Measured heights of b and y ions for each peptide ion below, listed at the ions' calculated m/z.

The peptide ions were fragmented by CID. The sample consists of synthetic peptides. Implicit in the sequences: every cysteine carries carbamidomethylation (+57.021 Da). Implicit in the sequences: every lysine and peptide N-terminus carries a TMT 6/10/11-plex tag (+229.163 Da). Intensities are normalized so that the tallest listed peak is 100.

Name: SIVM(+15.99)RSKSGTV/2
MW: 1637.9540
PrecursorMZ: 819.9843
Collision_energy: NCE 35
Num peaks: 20
317.202 31 b1
430.286 44 b2
482.293 6 y7^2
529.355 47 b3
605.345 6 y9^2
638.894 47 b7^2
661.887 9 y10^2
676.390 9 b4
682.410 19 b8^2
710.921 44 b9^2
720.445 75 y5
761.445 100 b10^2
807.477 38 y6
832.491 12 b5
919.523 9 b6
963.578 28 y7
1110.614 12 y8
1209.682 16 y9
1322.766 9 y10
1420.835 69 b9

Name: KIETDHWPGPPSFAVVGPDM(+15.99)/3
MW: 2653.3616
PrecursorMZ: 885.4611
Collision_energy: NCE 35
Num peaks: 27
378.133 5 y3
435.154 17 y4
523.318 3 b5^2
534.223 8 y5
587.428 1 b1
591.848 4 b6^2
633.291 3 y6
684.887 8 b7^2
704.328 2 y7
733.414 1 b8^2
761.925 3 b9^2
810.451 9 b10^2
829.555 2 b3
858.977 2 b11^2
862.891 1 y16^2
902.493 1 b12^2
976.028 4 b13^2
1011.546 15 b14^2
1045.629 2 b5
1061.080 54 b15^2
1110.615 100 b16^2
1132.534 2 y11
1139.125 27 b17^2
1182.688 2 b6
1245.165 3 b19^2
1286.609 3 y13
1368.768 5 b7

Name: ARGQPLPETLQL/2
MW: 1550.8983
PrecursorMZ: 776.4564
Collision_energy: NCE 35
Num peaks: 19
260.160 1 y2
426.766 4 b6^2
457.308 2 b2
474.292 1 y4
475.293 2 b7^2
514.330 1 b3
539.814 18 b8^2
590.338 26 b9^2
642.388 18 b4
646.880 36 b10^2
700.388 27 y6
710.909 100 b11^2
739.441 2 b5
852.525 53 b6
910.524 7 y8
1078.621 11 b8
1179.668 7 b9
1251.706 2 y11
1292.752 17 b10

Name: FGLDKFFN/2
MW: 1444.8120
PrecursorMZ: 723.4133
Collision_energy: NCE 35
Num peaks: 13
377.239 12 b1
434.260 6 b2
510.318 20 b5^2
535.298 1 y7^2
547.344 8 b3
583.852 42 b6^2
657.387 91 b7^2
662.371 100 b4
784.456 51 y4
899.482 7 y5
1012.567 3 y6
1069.588 14 y7
1313.766 1 b7

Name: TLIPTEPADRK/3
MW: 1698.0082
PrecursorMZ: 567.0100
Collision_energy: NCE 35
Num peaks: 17
266.692 21 y2^2
331.218 3 b1
376.276 4 y1
408.250 100 y5^2
444.302 6 b2
472.772 1 y6^2
532.377 2 y2
557.386 16 b3
571.822 4 y8^2
628.364 3 y9^2
662.377 2 b10^2
684.906 6 y10^2
755.486 3 b5
815.494 2 y5
884.529 21 b6
1142.637 3 y8
1167.646 4 b9

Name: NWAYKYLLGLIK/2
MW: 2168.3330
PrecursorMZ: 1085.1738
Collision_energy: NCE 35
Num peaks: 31
344.213 9 b1
376.276 66 y1
489.360 41 y2
530.292 23 b2
601.330 28 b3
602.444 20 y3
642.861 11 b6^2
659.465 91 y4
699.403 23 b7^2
703.481 10 y8^2
755.945 18 b8^2
764.393 19 b4
772.549 50 y5
785.013 68 y9^2
820.531 18 y10^2
840.997 69 b10^2
885.633 37 y6
897.540 47 b11^2
913.571 41 y11^2
1048.697 62 y7
1121.651 51 b5
1284.714 57 b6
1397.798 77 b7
1405.955 34 y8
1510.882 100 b8
1567.904 36 b9
1569.018 51 y9
1640.055 22 y10
1680.988 44 b10
1794.072 72 b11
1826.134 12 y11

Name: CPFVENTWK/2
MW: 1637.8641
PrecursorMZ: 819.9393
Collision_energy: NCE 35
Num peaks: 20
376.276 20 y1
389.226 2 y4^2
390.201 40 b1
487.254 1 b2
503.282 1 y6^2
562.355 18 y2
576.816 2 y7^2
625.343 7 y8^2
634.322 9 b3
663.403 13 y3
733.390 16 b4
777.446 29 y4
862.433 16 b5
906.488 21 y5
976.476 7 b6
1005.557 11 y6
1077.524 8 b7
1152.625 3 y7
1249.678 100 y8
1263.603 8 b8